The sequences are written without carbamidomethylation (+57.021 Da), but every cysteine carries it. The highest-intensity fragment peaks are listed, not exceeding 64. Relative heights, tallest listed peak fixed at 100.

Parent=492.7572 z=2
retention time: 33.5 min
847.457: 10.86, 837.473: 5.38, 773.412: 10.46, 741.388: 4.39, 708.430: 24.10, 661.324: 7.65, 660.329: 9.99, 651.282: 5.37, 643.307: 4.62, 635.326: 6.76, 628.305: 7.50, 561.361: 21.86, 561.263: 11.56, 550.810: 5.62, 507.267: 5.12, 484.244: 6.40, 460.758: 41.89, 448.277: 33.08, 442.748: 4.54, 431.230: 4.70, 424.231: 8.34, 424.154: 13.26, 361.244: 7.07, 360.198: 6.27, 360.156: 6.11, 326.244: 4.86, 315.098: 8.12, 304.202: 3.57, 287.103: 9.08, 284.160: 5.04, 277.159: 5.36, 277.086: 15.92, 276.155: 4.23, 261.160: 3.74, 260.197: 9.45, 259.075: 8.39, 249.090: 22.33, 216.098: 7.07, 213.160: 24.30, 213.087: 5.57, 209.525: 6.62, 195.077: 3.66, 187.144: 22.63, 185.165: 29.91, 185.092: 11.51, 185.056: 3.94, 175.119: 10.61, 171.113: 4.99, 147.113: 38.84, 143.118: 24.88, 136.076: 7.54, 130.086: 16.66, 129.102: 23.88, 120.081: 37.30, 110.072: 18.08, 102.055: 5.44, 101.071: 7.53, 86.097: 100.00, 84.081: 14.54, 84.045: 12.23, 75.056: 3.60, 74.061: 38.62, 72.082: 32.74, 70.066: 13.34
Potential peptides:
  M(ox)EFISTIK (tentative, 50%)
  M(ox)EFLSTIK (tentative, 50%)
These differ only by I and L, which have the same mass.
Neutral mass: 983.500 Da
Ions assigned for the leading candidate:
74.061	T immonium
84.045	E-H2O immonium
84.081	K-NH3 immonium
86.097	L/I immonium
102.055	E immonium
120.081	F immonium
129.102	y1-H2O+
130.086	y1-NH3+
147.113	y1+
213.087	b2-CH4SO+
249.090	a2+
259.075	b2-H2O+
260.197	y2+
261.160	internal FI
277.086	b2+
360.156	b3-CH4SO+
361.244	y3+
424.154	b3+
448.277	y4+
460.758	parent-CH4SO++
484.244	parent-NH3++
561.361	y5+
661.324	b6-CH4SO+
708.430	y6+
837.473	y7+

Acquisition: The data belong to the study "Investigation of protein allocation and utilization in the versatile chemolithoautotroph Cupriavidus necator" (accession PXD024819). Biological source: Cupriavidus necator H16. Peptides were produced with trypsin as the protease. The mass spectrometer used was Q Exactive HF, with HCD as the fragmentation method.